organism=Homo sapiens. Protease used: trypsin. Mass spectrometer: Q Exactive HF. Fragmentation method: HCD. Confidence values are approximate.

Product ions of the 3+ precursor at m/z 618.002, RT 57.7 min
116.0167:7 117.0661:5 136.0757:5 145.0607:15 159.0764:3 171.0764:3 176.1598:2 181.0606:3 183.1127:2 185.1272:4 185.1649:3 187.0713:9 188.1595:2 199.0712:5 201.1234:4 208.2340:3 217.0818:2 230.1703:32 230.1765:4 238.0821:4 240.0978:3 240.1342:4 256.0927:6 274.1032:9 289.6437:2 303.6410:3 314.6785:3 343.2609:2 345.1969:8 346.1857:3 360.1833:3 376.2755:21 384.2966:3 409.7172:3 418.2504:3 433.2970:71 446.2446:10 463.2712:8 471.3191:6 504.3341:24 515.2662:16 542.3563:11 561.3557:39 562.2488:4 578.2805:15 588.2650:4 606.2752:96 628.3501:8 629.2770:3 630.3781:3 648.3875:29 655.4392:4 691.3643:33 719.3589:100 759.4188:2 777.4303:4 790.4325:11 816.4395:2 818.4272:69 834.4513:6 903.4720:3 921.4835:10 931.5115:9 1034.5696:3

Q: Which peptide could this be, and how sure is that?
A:
* (tmt)-DTC(cam)IVISGESGAGK(tmt) (secure, 99%)

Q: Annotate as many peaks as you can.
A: b(4)+ 719.3589, b(3)+ 606.2752, y(2)+ 433.2970, b(5)+ 818.4272, y(4)+ 561.3557, a(4)+ 691.3643, cleaved tag 230.1703, y(5)+ 648.3875, y(3)+ 504.3341, y(1)+ 376.2755, a(3)+ 578.2805, internal SG 145.0607, a(5)+ 790.4325, b(2)+ 446.2446, y(8)+ 921.4835, internal SGE 274.1032, b(6)+ 931.5115, internal GE 187.0713, b(1)+ 345.1969, y(7)+ 834.4513, internal SGE-H2O 256.0927, internal SG-CO 117.0661, internal ES-H2O 199.0712, y(6)+ 777.4303, internal IS 201.1234, b(3)-H2O+ 588.2650, y(8)-H2O+ 903.4720, internal GE-CO 159.0764, y(9)+ 1034.5696, y(5)-H2O+ 630.3781, a(2)+ 418.2504, internal ES 217.0818, y(6)-H2O+ 759.4188, y(7)-H2O+ 816.4395, internal IS-H2O 183.1127

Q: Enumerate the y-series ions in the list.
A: y1, y2, y3, y4, y5, y6, y7, y8 and y9.

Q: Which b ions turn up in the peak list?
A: b1, b2, b3, b4, b5 and b6.